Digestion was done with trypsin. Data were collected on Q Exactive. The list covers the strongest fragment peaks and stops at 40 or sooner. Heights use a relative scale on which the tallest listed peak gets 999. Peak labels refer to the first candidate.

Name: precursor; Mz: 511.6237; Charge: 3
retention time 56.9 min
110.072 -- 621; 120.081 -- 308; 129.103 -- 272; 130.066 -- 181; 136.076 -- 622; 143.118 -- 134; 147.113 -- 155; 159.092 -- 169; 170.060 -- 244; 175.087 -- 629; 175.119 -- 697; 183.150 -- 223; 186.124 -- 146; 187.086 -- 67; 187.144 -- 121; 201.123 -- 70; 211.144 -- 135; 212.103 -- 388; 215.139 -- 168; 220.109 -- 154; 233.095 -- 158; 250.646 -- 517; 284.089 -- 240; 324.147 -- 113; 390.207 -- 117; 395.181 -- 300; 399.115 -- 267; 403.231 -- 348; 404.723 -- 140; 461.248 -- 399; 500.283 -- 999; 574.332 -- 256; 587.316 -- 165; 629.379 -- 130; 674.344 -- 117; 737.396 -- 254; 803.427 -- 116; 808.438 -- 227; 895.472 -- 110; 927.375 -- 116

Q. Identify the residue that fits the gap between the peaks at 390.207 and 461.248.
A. With a residue mass of 71.037, alanine (A) matches the gap of 71.041.

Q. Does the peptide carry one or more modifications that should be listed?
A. No, nothing to report.

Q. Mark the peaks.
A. y1 +R = 175.119, y4 +GAS = 390.207, y5 +A = 461.248, y6 +I = 574.332, y8 +PH = 808.438, y8(2+) = 404.723, y9 +S = 895.472, b2 +LP = 211.144, a2 = 183.150, imm H = 110.072

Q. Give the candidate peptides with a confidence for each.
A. LPNVTLSPHIAGASR (99%)
Probable second peptide in the scan: AWHFGSDGSSPLDR [z=3] - b3 = 395.181, y3 = 403.231, y4 = 500.283, y5 = 587.316, y6 = 674.344